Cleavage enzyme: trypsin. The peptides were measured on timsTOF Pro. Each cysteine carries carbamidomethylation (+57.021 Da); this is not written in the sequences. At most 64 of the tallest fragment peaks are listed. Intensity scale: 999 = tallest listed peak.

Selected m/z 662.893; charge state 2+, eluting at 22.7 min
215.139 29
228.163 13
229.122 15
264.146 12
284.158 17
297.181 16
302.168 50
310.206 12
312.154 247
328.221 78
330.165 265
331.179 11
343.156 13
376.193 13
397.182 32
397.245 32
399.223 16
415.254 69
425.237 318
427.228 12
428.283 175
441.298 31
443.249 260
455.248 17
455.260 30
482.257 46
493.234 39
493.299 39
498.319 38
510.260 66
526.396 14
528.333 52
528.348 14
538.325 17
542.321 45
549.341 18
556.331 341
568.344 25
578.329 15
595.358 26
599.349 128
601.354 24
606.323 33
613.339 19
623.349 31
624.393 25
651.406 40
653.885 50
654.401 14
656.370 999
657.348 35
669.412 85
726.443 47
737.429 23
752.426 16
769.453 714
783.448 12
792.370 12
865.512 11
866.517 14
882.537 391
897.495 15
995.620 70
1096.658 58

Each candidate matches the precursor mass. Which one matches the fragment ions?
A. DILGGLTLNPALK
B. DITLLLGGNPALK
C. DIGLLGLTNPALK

The answer is B.

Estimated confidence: secure, 99%
Ions assigned: 656.37 = y7, 769.45 = y8, 882.54 = y9, 556.33 = b5, 425.24 = b4-H2O, 330.17 = b3, 443.25 = b4, 312.15 = b3-H2O, 428.28 = y4, 599.35 = y6, 669.41 = b6, 328.22 = internal-ITL, 995.62 = y10, 415.25 = a4, 1096.66 = y11, 528.33 = a5, 653.89 = precursor-H2O^2, 302.17 = a3, 726.44 = b7, 542.32 = y5, 651.41 = b6-H2O, 498.32 = y10^2, 215.14 = internal-IT, 538.33 = b5-H2O, 752.43 = y8-NH3, 229.12 = b2, 897.50 = b9, 783.45 = b8, 865.51 = y9-NH3